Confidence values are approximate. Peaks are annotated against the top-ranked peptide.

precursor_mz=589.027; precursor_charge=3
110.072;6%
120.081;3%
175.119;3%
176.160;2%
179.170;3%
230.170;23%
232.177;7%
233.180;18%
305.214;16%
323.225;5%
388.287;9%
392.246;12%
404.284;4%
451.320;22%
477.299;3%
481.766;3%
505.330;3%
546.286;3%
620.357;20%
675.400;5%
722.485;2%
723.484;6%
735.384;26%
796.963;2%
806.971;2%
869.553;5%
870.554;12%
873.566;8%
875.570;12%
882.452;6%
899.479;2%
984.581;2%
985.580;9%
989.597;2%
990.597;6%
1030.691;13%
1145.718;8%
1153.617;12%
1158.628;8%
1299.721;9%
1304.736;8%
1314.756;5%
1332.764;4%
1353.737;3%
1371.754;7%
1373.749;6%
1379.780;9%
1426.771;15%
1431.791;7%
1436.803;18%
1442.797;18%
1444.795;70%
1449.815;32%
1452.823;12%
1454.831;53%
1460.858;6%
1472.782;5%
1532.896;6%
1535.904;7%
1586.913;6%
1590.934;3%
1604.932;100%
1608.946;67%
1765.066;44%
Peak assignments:
451.320: y1 +K(tmtpro)
1030.691: y3 +FK(tmtpro)
1145.718: y4 +D
392.246: b1 +(tmtpro)-S
505.330: b2 +L
620.357: b3 +D
735.384: b4 +D
882.452: b5 +F
1314.756: b6 +K(tmtpro)
1765.066: precursor
120.081: F immonium
305.214: tag ion
Potential peptides:
* (tmtpro)-SLDDFK(tmtpro)K(tmtpro) (0.90)
Mods: a TMTpro tag on the N-terminus, a TMTpro tag on K6 and a TMTpro tag on K7
Calculated mass: 1764.0603 Da
Matched intensity: 21%
Bonds covered: 6 of 6
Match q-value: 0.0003
Organism: Python bivittatus
Precursor neutral mass: 1764.059 Da
Order not fixed by the main ion series: none

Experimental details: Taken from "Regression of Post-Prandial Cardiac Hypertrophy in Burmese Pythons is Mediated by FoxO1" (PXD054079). Source organism: Python bivittatus. Recorded for this sample: material: heart ventricle tissue; mixed: pooled feeding timepoints (TMT multiplex). The digest was prepared with trypsin. MS instrument: Q Exactive HF-X. Processing: isotope clusters collapsed and converted to charge 1; other peaks left as measured.